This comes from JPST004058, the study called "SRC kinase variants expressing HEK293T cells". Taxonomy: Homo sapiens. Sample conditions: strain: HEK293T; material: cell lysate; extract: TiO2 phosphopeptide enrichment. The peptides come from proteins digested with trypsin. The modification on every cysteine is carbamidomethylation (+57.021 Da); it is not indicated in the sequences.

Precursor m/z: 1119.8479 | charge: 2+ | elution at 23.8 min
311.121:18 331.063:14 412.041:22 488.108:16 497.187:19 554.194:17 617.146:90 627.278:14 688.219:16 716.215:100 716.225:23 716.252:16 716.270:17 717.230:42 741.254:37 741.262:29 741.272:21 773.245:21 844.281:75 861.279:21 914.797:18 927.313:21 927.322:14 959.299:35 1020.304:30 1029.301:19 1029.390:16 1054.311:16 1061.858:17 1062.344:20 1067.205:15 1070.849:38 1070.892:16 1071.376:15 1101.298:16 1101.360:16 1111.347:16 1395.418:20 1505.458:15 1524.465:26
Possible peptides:
* DY(+79.97)EEVGADS(+79.97)ADGEDEGEEY - high, 99%
Formula: C84H117N19O49P2
Precursor mass error: +4.0 ppm
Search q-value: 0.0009
Protein match: Tubulin alpha-1C chain (TUBA1C, Q9BQE3)
Position in protein: 431-449
Organism: Homo sapiens
Precursor neutral mass: 2237.681 Da
Peak annotations:
716.215: b5
617.146: b4
844.281: b7
1070.849: precursor-H3PO4++
741.254: y6
959.299: b8
773.245: b6
1395.418: y12
497.187: y4
311.121: y2
1111.347: precursor-NH3++
688.219: a5
488.108: b3
1505.458: y14-H2O
331.063: a2
927.322: y8